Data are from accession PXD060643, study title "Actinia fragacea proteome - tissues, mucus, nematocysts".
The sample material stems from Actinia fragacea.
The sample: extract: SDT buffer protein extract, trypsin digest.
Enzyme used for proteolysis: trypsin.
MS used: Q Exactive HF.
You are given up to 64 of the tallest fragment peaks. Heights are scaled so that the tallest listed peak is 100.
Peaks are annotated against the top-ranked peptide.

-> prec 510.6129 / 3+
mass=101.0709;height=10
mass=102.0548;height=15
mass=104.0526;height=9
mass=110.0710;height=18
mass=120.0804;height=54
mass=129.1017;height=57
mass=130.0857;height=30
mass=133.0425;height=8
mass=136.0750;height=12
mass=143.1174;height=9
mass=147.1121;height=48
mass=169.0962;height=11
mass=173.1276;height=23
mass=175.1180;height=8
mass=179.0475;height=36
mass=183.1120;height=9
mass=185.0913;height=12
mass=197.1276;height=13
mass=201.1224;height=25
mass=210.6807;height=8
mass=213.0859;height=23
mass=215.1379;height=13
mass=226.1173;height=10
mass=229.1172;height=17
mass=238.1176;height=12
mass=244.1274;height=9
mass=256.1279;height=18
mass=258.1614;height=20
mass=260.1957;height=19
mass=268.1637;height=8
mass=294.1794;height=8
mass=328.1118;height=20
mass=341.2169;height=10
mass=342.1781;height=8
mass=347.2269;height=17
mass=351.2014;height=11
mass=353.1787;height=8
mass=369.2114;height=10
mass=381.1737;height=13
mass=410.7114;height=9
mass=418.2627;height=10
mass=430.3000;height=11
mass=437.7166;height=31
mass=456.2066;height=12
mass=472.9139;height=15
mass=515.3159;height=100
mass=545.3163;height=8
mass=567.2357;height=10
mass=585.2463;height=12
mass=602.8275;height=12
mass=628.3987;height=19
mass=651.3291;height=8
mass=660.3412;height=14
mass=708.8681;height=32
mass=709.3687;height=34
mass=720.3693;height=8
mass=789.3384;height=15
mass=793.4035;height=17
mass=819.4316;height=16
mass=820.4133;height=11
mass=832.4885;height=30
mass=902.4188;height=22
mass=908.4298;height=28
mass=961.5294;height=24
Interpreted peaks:
ion	m/z
y5	515.32
y1-H2O	129.10
imm(F)	120.08
y1	147.11
y13++ isotope	709.37
y13++	708.87
y8	832.49
y1-NH3	130.09
y4-NH3++	201.12
y9	961.53
PD internal	213.09
b8	902.42
PDD internal	328.11
y5++	258.16
y2	260.20
y6	628.40
PAS internal	256.13
y3	347.23
imm(E)	102.05
y13+++	472.91
y12++	660.34
PDDK internal	456.21
PDDKE internal	585.25
PAS-H2O internal	238.12
PD-CO internal	185.09
y11++	602.83
PA internal	169.10
LPAS internal	369.21
y4	418.26
DK internal	244.13
y10++	545.32
Top hit: IPDDKEGFLPASIK
Confidence in the match: 0.99
Close rivals: none close
Molecular formula: C70H112N16O22; Calculated monoisotopic mass: 1528.8137 Da; Precursor error: +2.1 ppm; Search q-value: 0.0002; Protein: Myosin-10-like (LOC116307794, A0A6P8J216); Protein positions: 32-45; Peptide ends: one end was not made by the enzyme